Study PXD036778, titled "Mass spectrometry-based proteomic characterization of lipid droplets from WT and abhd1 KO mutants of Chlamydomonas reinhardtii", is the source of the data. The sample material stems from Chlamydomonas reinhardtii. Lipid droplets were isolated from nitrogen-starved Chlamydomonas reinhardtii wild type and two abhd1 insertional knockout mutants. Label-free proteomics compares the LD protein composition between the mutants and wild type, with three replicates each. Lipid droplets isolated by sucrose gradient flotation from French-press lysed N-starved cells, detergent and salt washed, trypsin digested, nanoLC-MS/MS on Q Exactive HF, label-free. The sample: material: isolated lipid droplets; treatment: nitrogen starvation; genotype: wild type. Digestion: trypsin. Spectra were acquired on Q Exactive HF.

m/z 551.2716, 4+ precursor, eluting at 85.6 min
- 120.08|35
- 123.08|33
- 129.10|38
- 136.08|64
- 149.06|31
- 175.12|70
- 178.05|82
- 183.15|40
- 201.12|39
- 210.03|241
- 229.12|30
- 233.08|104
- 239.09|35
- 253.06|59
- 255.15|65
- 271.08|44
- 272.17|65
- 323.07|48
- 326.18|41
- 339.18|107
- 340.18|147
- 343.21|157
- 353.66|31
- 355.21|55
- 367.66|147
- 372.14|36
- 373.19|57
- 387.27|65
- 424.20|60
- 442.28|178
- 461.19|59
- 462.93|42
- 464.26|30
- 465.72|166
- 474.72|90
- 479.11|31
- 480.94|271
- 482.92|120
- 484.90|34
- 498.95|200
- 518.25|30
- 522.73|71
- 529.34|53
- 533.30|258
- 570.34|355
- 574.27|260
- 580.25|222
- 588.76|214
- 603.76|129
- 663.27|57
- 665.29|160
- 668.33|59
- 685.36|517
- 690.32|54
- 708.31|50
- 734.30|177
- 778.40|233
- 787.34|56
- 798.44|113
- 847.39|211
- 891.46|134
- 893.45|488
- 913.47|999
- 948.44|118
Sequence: HDHALC[Carbamidomethyl]LTNNIDIDQVAPR
ID confidence: 99%
Molecular formula: C92H148N30O31S
Theoretical neutral mass: 2201.0647 Da
Precursor mass error: -3.4 ppm
Share of listed intensity explained: 55%
Cleavages seen: 14 of 18
Protein's organism: Chlamydomonas reinhardtii
Stretches of unproven order: H1-A4
Identified fragments: 175.12 = y1, 272.17 = y2, 343.21 = y3, 442.28 = y4, 570.34 = y5, 685.36 = y6, 798.44 = y7, 913.47 = y8, 461.19 = b4, 574.27 = b5, 734.30 = b6, 367.66 = b6(2+), 847.39 = b7, 424.20 = b7(2+), 948.44 = b8, 474.72 = b8(2+), 588.76 = b10(2+), 255.15 = y2-NH3, 326.18 = y3-NH3, 668.33 = y6-NH3, 372.14 = b3-H2O, 465.72 = b8-H2O(2+), 522.73 = b9-H2O(2+), 580.25 = b10-NH3(2+), 201.12 = ID-CO internal, 229.12 = ID internal